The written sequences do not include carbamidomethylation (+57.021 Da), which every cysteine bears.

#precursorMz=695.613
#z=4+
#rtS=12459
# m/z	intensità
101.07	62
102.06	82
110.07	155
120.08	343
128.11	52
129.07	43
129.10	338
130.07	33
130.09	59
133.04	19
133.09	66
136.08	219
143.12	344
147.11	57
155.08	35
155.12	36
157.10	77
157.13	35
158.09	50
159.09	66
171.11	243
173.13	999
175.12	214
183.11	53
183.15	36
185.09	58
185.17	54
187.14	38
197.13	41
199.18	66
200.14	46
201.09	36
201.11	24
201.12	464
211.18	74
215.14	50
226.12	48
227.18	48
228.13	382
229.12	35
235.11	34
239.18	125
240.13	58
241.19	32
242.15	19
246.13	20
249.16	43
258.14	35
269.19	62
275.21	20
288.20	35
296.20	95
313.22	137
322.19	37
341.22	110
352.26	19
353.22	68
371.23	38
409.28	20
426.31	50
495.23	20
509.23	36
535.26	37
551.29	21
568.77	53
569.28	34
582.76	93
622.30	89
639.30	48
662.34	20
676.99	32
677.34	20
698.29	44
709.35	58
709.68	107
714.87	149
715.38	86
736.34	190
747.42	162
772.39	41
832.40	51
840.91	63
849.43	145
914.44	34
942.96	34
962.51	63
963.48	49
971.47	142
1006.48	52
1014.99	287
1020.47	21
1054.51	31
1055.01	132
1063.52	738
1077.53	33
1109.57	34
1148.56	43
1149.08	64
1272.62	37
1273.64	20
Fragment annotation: 110.07 Imm-H; 120.08 Imm-F; 133.04 Imm-C(cam); 136.08 Imm-Y; 143.12 internal-LG-CO; 157.10 internal-PS-CO; 158.09 y1-NH3; 171.11 internal-LG; 173.13 a2; 175.12 y1; 183.11 b2-H2O; 185.09 internal-PS; 199.18 internal-LL-CO; 200.14 internal-LN-CO; 201.12 b2; 227.18 internal-LL; 228.13 internal-LN; 288.20 y2; 296.20 b3-H2O; 341.22 internal-ILN; 353.22 b4-H2O; 371.23 b4; 535.26 y4; 622.30 y5; 676.99 y17^3; 709.35 y18^3; 709.68 y18^3 13C; 714.87 y11^2; 736.34 y6; 772.39 y12^2; 832.40 y7-NH3; 840.91 y13^2; 849.43 y7; 914.44 y14^2; 942.96 y15^2; 962.51 y8; 971.47 y16^2; 1006.48 y17-NH3^2; 1014.99 y17^2; 1054.51 y18-H2O^2; 1055.01 y18-NH3^2; 1063.52 y18^2; 1109.57 y9; 1148.56 y20^2
Best candidate: SLLGLGLPSGGFHDRYFILNSSCLR - 99%
Monoisotopic mass: 2778.4276 Da | Intensity explained: 69% | Cleavages seen: 19 of 24 | From protein: Arf-GAP with Rho-GAP domain, ANK repeat and PH domain-containing protein 1 (ARAP1, Q96P48)

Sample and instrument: The sample is from Homo sapiens. Conditions of this sample: material: peripheral blood mononuclear cells; treatment: inflammatory stimulation; extract: cytoplasmic protein fraction; method: Q Exactive, shotgun LC-MS/MS. The protease used was trypsin. Which fragmentation method? HCD.